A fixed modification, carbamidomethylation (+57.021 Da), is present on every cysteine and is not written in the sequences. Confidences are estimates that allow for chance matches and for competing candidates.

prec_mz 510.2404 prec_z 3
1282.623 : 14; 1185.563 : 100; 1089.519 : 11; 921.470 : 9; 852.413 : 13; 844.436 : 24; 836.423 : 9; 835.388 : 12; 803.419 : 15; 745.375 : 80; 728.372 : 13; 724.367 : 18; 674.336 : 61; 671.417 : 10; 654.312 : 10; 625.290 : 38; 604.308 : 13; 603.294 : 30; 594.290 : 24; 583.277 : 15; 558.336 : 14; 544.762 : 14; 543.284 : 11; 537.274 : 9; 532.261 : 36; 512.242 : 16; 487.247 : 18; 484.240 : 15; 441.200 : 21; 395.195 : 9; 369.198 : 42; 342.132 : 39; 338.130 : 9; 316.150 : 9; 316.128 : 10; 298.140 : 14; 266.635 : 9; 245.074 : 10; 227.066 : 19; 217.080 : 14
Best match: EDVPDEVAAAYHGR 0.99
Monoisotopic mass: 1527.6954 Da; Precursor error: +2.6 ppm; Explained intensity: 61%; Cleavages seen: 10 of 13; Measured neutral mass: 1527.699 Da; Order not fixed by the main ion series: E1-D2, H12-R14
Interpreted peaks: 217.080 (a2); 227.066 (b2-H2O); 245.074 (b2); 266.635 (y4^2); 316.150 (a3); 342.132 (internal-PDE); 369.198 (y3); 441.200 (b4); 487.247 (y9^2); 532.261 (y4); 544.762 (y10^2); 603.294 (y5); 674.336 (y6); 745.375 (y7); 844.436 (y8); 1185.563 (y11)

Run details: The sample is from Caulobacter vibrioides NA1000. The peptides come from proteins digested with trypsin. Measured on timsTOF Pro.